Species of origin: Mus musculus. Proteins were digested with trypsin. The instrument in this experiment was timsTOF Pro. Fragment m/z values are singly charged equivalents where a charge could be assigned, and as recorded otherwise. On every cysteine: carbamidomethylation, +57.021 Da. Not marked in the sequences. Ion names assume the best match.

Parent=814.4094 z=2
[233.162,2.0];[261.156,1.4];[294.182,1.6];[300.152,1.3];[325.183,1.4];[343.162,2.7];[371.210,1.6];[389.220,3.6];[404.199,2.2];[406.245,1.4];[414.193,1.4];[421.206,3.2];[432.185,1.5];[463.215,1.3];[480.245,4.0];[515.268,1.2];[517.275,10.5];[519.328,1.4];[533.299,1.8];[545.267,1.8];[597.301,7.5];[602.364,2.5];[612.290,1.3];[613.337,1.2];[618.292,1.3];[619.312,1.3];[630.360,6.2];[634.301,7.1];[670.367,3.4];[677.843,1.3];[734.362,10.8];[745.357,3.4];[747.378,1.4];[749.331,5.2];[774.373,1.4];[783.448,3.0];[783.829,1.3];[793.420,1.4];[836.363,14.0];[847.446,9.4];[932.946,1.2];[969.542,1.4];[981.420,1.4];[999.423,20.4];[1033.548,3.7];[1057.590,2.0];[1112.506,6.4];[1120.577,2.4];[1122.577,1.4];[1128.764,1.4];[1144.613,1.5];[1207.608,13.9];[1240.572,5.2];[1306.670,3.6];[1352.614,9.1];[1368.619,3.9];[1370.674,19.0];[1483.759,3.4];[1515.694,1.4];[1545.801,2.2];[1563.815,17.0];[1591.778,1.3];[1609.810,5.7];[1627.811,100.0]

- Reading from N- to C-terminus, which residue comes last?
  That is lysine (K).

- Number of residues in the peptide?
  Residue count: 15.

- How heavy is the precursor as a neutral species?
  Evaluating 2 × (m/z − 1.00728) gives 1626.804 Da.

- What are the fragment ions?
  prec (1627.811) | y12 (1370.674) | y11 (1207.608) | y6 (734.362) | y9++ (517.275) | y7 (847.446) | y5 (597.301) | y9 (1033.548) | y12-CH4SO (1306.670) | y13 (1483.759) | y6-CH4SO (670.367) | b4 (421.206) | y7-CH4SO (783.448) | y10 (1120.577) | y2 (294.182) | y9-CH4SO (969.542) | b12++ (618.292)

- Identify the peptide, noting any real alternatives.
  SGIYSSSVLHGM(ox)VFK
Confidence: confident
Other contenders: none found

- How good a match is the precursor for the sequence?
  theoretical_mz=814.4111; error=-2.0 ppm.

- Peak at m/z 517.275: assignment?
  Ion: y9++. m/z: 517.275. Corresponds to the last 9 residues (SVLHGMVFK), charge 2+.

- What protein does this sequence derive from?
  T-complex protein 1 subunit theta (Cct8, P42932), residues 210 to 224; number of other genes with the same peptide: 1.

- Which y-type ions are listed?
  y2, y5, y6, y7, y9, y10, y11, y12 and y13.